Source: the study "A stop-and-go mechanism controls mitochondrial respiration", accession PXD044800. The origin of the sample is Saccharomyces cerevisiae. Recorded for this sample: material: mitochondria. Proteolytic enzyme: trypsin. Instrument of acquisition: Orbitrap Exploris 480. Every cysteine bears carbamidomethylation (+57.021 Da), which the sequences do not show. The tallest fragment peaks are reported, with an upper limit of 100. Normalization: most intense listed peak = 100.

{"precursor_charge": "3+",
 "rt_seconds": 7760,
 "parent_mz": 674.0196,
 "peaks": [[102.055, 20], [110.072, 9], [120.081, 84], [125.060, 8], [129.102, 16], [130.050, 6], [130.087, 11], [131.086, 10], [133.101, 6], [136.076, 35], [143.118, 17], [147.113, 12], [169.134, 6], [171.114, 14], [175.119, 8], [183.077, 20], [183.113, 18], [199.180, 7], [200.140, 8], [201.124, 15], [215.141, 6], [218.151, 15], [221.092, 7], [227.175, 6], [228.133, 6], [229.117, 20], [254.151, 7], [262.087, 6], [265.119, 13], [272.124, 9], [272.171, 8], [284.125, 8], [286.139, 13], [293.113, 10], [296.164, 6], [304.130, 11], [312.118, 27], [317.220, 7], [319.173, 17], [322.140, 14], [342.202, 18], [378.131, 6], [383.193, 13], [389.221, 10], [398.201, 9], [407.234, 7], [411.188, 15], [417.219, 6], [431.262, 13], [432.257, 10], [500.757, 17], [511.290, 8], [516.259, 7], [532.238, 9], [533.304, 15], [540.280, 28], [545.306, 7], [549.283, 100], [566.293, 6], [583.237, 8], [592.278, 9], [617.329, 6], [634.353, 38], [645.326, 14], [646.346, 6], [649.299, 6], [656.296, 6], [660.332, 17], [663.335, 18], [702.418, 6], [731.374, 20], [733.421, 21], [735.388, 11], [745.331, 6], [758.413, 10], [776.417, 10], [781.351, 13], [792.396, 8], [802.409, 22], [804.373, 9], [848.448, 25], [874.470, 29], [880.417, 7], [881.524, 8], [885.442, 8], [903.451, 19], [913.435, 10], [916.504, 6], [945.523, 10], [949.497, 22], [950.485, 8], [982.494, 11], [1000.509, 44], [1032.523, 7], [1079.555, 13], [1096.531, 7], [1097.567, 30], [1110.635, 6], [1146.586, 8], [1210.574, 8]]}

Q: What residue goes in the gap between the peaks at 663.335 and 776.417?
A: The residue mass of leucine or isoleucine (L/I) is 113.084, which matches the gap of 113.082.

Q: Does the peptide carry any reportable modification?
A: Yes. To report: deamidation on N14.

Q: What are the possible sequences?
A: YGTIIDIFPPTAAN(deam)NNVAK [85%]; alternatively YGTIIDIFPPTAANN(deam)NVAK [10%]

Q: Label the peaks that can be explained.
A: 549.28 is y_11^2+; 120.08 is imm F; 1000.51 is y_10; 136.08 is imm Y; 1097.57 is y_11; 540.28 is y_11-18^2+; 802.41 is y_8; 229.12 is internal-ID; 731.37 is y_7; 903.45 is y_9; 342.20 is internal-IID; 663.34 is b_6; 660.33 is y_6; 143.12 is internal-VA-28; 500.76 is y_10^2+; 129.10 is y_1-18; 218.15 is y_2; 201.12 is y_2-17; 322.14 is b_3; 171.11 is internal-VA; 645.33 is b_6-18; 431.26 is y_4; 1079.56 is y_11-18; 147.11 is y_1; 982.49 is y_10-18; 304.13 is b_3-18; 130.09 is y_1-17; 758.41 is b_7-18; 776.42 is b_7; 885.44 is y_9-18; 200.14 is y_2-18; 199.18 is internal-II-28; 545.31 is y_5; 221.09 is b_2; 317.22 is y_3; 417.22 is b_4-18; 227.18 is internal-II; 296.16 is internal-PPT; 215.14 is internal-TI

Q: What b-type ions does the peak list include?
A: b2, b3, b6 and b7.

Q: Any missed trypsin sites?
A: No.